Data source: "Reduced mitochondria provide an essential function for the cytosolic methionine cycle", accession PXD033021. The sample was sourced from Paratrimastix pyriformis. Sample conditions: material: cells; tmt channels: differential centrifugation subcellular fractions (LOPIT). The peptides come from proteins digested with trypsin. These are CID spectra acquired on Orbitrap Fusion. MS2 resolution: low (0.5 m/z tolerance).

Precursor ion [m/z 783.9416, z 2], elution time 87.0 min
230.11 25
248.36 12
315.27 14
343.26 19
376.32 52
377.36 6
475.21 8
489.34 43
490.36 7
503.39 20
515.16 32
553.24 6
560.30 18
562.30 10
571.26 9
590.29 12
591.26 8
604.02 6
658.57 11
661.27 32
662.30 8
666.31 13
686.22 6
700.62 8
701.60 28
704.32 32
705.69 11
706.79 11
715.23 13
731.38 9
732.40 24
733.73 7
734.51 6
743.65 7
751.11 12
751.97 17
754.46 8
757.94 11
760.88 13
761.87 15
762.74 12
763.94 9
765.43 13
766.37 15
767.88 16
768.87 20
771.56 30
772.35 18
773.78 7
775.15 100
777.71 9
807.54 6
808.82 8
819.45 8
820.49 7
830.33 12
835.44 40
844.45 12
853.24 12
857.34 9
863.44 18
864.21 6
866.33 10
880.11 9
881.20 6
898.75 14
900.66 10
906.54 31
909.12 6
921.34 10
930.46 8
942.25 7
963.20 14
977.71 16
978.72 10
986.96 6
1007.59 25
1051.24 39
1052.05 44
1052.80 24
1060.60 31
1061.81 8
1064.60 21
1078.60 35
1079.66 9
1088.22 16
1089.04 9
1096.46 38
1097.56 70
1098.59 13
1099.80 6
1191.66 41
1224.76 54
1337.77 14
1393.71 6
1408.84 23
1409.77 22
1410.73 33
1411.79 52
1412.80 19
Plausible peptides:
  (+229.16)-IC(+57.02)SNMATAIK(+229.16) | very strong
Calculated mass: 1565.8675 Da
Error: +0.7 ppm
Explained intensity: 42%
Bond coverage: 9 of 9
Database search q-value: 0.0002
Protein: Coiled-coil domain-containing protein 22 homolog (PAPYR_5025, A0ABQ8UIC3)
Protein positions: 67-76
Organism: Paratrimastix pyriformis
Neutral mass: 1565.869 Da
Residues whose order the peaks leave open: none
Fragment annotation: 376.32 y1, 489.34 y2, 560.30 y3, 661.27 y4, 732.40 y5, 863.44 y6, 977.71 y7, 1064.60 y8, 1224.76 y9, 343.26 b1, 503.39 b2, 590.29 b3, 704.32 b4, 835.44 b5, 906.54 b6, 1007.59 b7, 1078.60 b8, 1191.66 b9, 604.02 y9-H2O²⁺, 686.22 b4-H2O, 1060.60 b8-H2O, 315.27 a1, 475.21 a2, 562.30 a3, 807.54 a5, 775.15 precursor-H2O²⁺, 377.36 y1 13C, 490.36 y2 13C, 662.30 y4 13C, 978.72 y7 13C, 1079.66 b8 13C